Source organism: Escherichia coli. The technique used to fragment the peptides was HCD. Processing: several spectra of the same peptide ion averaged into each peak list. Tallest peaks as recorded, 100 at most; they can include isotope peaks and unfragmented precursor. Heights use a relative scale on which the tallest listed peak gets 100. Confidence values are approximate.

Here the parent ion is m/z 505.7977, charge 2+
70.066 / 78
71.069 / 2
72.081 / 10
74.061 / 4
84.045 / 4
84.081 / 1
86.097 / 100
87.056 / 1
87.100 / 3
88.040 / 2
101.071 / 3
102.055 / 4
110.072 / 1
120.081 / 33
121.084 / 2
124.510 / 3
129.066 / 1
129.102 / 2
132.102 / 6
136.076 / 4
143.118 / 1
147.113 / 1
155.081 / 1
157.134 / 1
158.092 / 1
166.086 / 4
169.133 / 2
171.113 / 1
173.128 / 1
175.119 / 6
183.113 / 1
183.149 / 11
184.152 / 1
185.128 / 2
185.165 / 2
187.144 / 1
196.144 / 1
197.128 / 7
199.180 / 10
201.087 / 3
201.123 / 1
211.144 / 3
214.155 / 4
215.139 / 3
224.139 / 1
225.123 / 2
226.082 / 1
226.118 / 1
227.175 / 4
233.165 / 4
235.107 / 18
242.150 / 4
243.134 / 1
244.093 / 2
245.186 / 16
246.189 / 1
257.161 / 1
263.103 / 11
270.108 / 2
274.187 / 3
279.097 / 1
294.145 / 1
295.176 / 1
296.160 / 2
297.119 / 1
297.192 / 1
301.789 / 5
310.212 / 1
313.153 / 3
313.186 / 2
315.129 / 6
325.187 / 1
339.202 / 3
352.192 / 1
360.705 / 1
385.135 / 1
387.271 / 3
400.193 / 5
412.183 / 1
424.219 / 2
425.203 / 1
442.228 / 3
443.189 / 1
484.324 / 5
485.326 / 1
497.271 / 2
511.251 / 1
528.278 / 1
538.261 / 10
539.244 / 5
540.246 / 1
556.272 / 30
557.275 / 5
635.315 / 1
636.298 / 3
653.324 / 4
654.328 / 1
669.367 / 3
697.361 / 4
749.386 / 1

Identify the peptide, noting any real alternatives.
QIAENPILL (confidence 99%)

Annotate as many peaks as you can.
70.066 (Imm-P) | 71.069 (Imm-P isotope) | 84.045 (Imm-E-H2O) | 86.097 (Imm-L/I) | 87.056 (Imm-N) | 87.100 (Imm-L/I isotope) | 101.071 (a(1)) | 102.055 (Imm-E) | 132.102 (y(1)) | 157.134 (internal IA-CO) | 183.149 (internal PI-CO) | 184.152 (internal PI-CO isotope) | 185.128 (internal IA) | 201.087 (internal AE) | 211.144 (internal PI) | 214.155 (a(2)) | 224.139 (b(2)-H2O) | 225.123 (b(2)-NH3) | 226.082 (internal EN-H2O) | 227.175 (y(2)-H2O) | 242.150 (b(2)) | 244.093 (internal EN) | 245.186 (y(2)) | 246.189 (y(2) isotope) | 295.176 (b(3)-H2O) | 296.160 (b(3)-NH3) | 297.119 (internal AEN-H2O) | 313.186 (b(3)) | 315.129 (internal AEN) | 325.187 (internal NPI) | 412.183 (internal AENP) | 424.219 (b(4)-H2O) | 425.203 (b(4)-NH3) | 442.228 (b(4)) | 528.278 (a(5)) | 538.261 (b(5)-H2O) | 539.244 (b(5)-NH3) | 540.246 (b(5)-NH3 isotope) | 556.272 (b(5)) | 557.275 (b(5) isotope) | 635.315 (b(6)-H2O) | 636.298 (b(6)-NH3) | 653.324 (b(6)) | 654.328 (b(6) isotope) | 749.386 (b(7)-NH3)

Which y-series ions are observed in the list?
y1 and y2.